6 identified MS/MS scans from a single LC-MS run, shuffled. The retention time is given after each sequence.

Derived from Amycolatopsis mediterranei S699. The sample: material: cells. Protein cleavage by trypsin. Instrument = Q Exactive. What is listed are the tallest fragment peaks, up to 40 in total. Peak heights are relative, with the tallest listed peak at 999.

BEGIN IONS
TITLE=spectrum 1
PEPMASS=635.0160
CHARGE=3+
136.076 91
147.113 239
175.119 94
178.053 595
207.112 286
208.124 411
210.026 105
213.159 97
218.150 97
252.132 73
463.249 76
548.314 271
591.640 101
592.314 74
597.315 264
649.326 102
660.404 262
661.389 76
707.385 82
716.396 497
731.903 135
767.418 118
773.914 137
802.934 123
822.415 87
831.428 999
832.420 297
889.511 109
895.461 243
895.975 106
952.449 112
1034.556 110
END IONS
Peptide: LKDDLRPLTTTWTGSAK
Match confidence: very strong, 99%
Fragment matches:
147.113 y1
218.150 y2
463.249 y5
649.326 y6
716.396 y13^2+
773.914 y14^2+
831.428 y15^2+
895.461 y16^2+
597.315 y16^3+
707.385 y13-18^2+
822.415 y15-18^2+
RT: 56.6 min

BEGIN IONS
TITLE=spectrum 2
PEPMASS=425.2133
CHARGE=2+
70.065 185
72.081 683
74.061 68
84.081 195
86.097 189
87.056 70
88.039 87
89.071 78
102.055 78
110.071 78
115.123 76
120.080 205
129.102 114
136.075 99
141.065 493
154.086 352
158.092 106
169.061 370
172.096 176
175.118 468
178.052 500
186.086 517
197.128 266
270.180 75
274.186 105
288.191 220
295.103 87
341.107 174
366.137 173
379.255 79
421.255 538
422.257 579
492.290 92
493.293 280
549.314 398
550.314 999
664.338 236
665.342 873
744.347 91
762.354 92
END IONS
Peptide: ANDGAFVR
Match confidence: very strong, 99%
Fragment matches:
175.118 y1
274.186 y2
421.255 y3
492.290 y4
549.314 y5
664.338 y6
186.086 b2
169.061 b2-17
341.107 b4-17
158.092 a2
72.081 imm(V)
87.056 imm(N)
88.039 imm(D)
120.080 imm(F)
RT: 26.4 min

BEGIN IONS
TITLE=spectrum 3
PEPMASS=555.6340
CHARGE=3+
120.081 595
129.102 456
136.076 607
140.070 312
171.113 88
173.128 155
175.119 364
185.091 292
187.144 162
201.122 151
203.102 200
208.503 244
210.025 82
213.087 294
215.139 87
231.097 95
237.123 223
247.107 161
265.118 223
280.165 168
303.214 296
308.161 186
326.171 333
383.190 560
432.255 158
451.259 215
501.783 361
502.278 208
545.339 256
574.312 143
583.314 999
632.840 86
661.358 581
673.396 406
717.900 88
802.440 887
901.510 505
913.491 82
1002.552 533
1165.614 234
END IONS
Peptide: ETLGVYTVEQLEKR
Match confidence: very strong, 99%
Fragment matches:
175.119 y1
303.214 y2
432.255 y3
545.339 y4
673.396 y5
802.440 y6
901.510 y7
451.259 y7^2+
1002.552 y8
501.783 y8^2+
1165.614 y9
583.314 y9^2+
632.840 y10^2+
661.358 y11^2+
717.900 y12^2+
231.097 b2
574.312 y9-18^2+
213.087 b2-18
326.171 b3-18
383.190 b4-18
203.102 a2
171.113 internal-LG
173.128 internal-TV-28
187.144 internal-TL-28
201.122 internal-TV
215.139 internal-TL
237.123 internal-YT-28
247.107 internal-YT-18
265.118 internal-YT
136.076 imm(Y)
RT: 43.2 min

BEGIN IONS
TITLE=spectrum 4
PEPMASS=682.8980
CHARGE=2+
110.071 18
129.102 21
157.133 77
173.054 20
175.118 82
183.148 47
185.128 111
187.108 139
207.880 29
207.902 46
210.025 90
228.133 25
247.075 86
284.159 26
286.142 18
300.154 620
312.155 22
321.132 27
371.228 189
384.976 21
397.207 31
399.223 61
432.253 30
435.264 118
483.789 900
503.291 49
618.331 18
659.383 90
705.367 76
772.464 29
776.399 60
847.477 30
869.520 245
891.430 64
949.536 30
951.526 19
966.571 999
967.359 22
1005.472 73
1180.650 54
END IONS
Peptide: IADVPPLGVTVQR
Match confidence: very strong, 99%
Fragment matches:
175.118 y1
503.291 y4
659.383 y6
772.464 y7
869.520 y8
435.264 y8^2+
966.571 y9
483.789 y9^2+
185.128 b2
300.154 b3
399.223 b4
949.536 y9-17
157.133 a2
371.228 a4
228.133 internal-VQ
312.155 internal-DVP
RT: 49.7 min

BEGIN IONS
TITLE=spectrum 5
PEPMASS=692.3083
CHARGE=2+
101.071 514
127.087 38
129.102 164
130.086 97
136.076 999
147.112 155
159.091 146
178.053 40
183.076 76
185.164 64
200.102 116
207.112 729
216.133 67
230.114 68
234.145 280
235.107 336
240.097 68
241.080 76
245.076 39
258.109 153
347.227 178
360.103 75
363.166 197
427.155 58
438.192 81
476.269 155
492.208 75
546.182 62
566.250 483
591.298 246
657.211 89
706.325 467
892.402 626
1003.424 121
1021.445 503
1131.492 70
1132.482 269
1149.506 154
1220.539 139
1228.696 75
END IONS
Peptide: YAQEWDDELSK
Match confidence: very strong, 99%
Fragment matches:
147.112 y1
234.145 y2
347.227 y3
476.269 y4
591.298 y5
706.325 y6
892.402 y7
1021.445 y8
1149.506 y9
1220.539 y10
235.107 b2
363.166 b3
492.208 b4
129.102 y1-18
130.086 y1-17
216.133 y2-18
438.192 y7-17^2+
1131.492 y9-18
1132.482 y9-17
566.250 y9-18^2+
207.112 a2
200.102 internal-AQ
230.114 internal-QE-28
240.097 internal-QE-18
245.076 internal-DE
258.109 internal-QE
360.103 internal-DDE
546.182 internal-EWDD
101.071 imm(Q)
136.076 imm(Y)
159.091 imm(W)
RT: 37.4 min

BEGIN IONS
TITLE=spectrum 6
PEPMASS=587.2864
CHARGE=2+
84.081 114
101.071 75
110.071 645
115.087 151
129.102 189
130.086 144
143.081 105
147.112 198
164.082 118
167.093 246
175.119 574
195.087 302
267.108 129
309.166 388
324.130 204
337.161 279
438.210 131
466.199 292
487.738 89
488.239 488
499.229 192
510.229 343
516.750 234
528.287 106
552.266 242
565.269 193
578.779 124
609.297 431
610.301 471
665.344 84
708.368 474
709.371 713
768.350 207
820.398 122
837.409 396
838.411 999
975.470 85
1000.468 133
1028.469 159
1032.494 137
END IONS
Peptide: AAGHEVVGYDR
Match confidence: very strong, 99%
Fragment matches:
175.119 y1
510.229 y4
609.297 y5
708.368 y6
837.409 y7
487.738 y8^2+
143.081 b2
337.161 b4
466.199 b5
565.269 b6
115.087 a2
309.166 a4
438.210 a5
324.130 internal-GHE
110.071 imm(H)
RT: 25.2 min